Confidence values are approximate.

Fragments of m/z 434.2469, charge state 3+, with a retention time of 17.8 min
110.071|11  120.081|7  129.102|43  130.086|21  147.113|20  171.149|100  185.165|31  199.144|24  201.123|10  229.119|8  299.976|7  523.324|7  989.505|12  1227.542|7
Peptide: VVIDDVHKTFK [90%]
Error: +0.1 ppm
Measured neutral mass: 1299.719 Da
Peak labels:
- H immonium, 110.071
- F immonium, 120.081
- y1-H2O, 129.102
- y1-NH3, 130.086
- y1, 147.113
- a2, 171.149
- b2, 199.144
- int ID-CO, 201.123
- int ID, 229.119
- y4, 523.324
- y8, 989.505

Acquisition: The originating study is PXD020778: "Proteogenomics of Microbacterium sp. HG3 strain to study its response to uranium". The material is from Microbacterium sp. The sample: strain: HG3. The peptides come from proteins digested with trypsin. Mass spectrometer used: Q Exactive HF.